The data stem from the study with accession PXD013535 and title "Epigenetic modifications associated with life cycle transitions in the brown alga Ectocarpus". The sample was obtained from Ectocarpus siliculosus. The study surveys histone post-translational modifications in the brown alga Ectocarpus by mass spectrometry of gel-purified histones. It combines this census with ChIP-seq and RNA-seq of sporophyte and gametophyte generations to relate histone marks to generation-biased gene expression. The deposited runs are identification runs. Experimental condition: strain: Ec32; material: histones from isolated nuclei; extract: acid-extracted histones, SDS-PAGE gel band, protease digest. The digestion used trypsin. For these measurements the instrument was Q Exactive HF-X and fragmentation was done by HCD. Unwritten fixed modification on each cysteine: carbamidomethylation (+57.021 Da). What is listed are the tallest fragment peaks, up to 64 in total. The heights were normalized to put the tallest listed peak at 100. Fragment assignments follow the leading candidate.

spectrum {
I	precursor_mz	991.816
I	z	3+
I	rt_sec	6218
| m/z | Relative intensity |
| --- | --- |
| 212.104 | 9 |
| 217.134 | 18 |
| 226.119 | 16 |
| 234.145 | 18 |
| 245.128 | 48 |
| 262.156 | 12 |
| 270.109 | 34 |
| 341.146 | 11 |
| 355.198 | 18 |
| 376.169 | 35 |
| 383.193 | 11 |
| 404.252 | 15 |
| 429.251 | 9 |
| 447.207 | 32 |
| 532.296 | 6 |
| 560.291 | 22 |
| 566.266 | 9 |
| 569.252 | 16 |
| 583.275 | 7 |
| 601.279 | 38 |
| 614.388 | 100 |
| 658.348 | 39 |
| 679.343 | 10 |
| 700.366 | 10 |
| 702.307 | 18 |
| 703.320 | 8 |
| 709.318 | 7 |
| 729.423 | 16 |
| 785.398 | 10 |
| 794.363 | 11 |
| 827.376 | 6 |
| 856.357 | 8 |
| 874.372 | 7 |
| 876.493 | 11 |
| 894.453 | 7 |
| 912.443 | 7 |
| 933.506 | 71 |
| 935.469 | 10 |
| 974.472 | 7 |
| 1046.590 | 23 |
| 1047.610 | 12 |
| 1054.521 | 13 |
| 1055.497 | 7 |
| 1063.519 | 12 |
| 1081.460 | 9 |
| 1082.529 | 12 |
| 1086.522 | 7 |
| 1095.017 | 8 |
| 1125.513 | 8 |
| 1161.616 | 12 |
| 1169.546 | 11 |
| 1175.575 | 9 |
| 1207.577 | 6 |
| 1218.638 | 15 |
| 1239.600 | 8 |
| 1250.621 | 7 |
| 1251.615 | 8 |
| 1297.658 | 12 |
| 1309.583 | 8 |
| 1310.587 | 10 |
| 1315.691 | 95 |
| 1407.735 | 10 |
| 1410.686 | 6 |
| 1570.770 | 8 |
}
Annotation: y2 = 234.145, y4 = 404.252, y6 = 614.388, y9 = 933.506, y10 = 1046.590, y11 = 1161.616, y12 = 1218.638, y13 = 1315.691, y13^2 = 658.348, y21^2 = 1095.017, y23^2 = 1207.577, b4 = 429.251, b5 = 560.291, b7 = 785.398, b13 = 1410.686, y21-NH3^2 = 1086.522, a5 = 532.296, int PF-CO = 217.134, int PQ = 226.119, int PF = 245.128, int PGD = 270.109, int PEN = 341.146, int PFM = 376.169, int PGDI = 383.193, int PFMPQ = 601.279, int PQPENL = 679.343
Match: AIPFMPQPENLDGTM(+15.99)PGDIGFDPLGLSK
Chance of being right: 99%
Competing matches: none
Mods: oxidation on M15 | Molecular formula: C133H205N31O42S2 | Calculated mass: 2972.4300 Da | Share of listed intensity explained: 63% | From protein: Light harvesting complex protein (LHCP49, D7G3A4) | Measured neutral mass: 2972.426 Da | Stretches of unproven order: A1-F4, P6-Q7, P8-G13, T14-M15, G20-D22, P23-L24, G25-L26, S27-K28